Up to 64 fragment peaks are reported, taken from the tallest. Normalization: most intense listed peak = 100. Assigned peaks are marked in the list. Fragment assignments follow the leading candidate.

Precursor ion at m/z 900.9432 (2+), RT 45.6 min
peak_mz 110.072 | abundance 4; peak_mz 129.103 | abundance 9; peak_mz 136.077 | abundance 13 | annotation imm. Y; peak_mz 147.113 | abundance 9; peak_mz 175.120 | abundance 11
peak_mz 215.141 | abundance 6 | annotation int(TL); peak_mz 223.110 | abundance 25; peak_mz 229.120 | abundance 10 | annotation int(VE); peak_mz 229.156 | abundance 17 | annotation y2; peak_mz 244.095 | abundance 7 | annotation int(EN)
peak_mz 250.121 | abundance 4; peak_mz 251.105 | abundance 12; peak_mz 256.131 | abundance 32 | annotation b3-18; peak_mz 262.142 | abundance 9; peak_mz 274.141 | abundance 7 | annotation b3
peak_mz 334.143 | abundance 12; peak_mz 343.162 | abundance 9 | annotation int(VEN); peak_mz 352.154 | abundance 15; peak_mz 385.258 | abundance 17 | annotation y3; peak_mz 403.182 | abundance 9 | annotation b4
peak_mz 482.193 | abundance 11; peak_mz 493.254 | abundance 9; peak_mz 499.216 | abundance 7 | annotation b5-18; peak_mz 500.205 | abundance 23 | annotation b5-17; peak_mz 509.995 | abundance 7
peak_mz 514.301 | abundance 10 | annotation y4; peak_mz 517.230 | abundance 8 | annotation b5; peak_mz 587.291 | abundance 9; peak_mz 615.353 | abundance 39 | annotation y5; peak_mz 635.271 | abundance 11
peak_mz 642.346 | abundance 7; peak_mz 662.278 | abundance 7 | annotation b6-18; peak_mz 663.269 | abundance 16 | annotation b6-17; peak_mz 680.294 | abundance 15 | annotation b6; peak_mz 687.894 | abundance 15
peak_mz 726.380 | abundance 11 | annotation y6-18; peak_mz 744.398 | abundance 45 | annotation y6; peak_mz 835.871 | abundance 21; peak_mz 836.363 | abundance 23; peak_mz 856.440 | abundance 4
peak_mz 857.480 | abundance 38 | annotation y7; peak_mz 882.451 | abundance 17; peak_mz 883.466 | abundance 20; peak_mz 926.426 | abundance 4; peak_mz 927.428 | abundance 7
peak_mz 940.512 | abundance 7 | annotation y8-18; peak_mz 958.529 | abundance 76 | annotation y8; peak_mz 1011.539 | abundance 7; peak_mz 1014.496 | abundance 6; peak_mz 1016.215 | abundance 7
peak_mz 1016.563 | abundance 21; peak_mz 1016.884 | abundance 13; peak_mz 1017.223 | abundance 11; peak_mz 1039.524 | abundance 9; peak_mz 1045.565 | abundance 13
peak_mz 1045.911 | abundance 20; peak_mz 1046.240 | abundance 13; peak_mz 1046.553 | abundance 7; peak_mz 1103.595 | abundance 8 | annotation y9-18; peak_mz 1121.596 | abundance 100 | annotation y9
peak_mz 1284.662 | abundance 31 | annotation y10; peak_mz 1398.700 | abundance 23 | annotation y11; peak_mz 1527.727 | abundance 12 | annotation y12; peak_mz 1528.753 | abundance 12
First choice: SSVENYYTLETERPL
Match probability: 0.99
Also possible: none close
Mods: none; Calculated mass: 1799.8578 Da; Mass error: +7.8 ppm; Matched intensity: 59%; Backbone bonds with an ion: 11 of 14; Source protein: Protocadherin beta-11 (PCDHB11, Q9Y5F2); Location: 395-409; Protein's organism: Homo sapiens; Observed mass: 1799.872 Da; Order taken from the database: S1-V3, P14-L15

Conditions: Material from Homo sapiens was analysed. Which fragmentation method? HCD.